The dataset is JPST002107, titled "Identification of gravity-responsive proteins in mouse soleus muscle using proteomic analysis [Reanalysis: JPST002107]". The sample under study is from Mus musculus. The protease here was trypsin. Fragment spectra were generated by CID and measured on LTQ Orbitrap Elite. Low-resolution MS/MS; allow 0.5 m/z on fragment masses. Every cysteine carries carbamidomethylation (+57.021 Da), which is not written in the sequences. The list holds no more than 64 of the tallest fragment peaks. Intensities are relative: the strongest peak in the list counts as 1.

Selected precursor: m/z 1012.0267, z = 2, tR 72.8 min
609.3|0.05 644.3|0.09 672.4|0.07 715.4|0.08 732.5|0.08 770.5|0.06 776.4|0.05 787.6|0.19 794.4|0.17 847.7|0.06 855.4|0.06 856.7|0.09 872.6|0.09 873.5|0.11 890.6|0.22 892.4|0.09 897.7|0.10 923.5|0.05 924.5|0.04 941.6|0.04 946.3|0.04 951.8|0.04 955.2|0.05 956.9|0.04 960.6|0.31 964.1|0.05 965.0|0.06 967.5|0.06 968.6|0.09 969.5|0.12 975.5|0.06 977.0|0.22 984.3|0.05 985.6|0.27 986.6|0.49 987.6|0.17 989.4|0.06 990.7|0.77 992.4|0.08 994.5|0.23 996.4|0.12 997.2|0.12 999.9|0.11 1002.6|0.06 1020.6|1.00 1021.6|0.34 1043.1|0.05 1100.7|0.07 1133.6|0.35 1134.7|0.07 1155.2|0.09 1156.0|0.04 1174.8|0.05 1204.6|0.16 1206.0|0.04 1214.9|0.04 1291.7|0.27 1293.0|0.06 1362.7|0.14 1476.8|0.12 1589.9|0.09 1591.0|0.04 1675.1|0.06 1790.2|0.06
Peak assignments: 609.3 y5, 644.3 b5-NH3 or b12 2+, 715.4 b6-NH3, 732.5 b6, 776.4 y7-H2O, 794.4 y7, 872.6 b8-H2O, 873.5 b8-NH3, 890.6 b8, 923.5 y8, 985.6 b9-H2O, 986.6 b9-NH3, 987.6 b9-NH3 iso1, 1002.6 y9-H2O, 1020.6 y9, 1021.6 y9 iso1, 1100.7 b10, 1133.6 y10, 1134.7 y10 iso1, 1204.6 y11, 1291.7 y12, 1362.7 y13, 1476.8 y14, 1589.9 y15, 1591.0 y15 iso1
Possible peptides:
  YK[Carbamyl]VLNASAIPEGQFIDSK [low, 50%]
  [Carbamyl]-YKVLNASAIPEGQFIDSK [very low, 35%]
The doubt is over which residue is modified.
Neutral mass: 2022.039 Da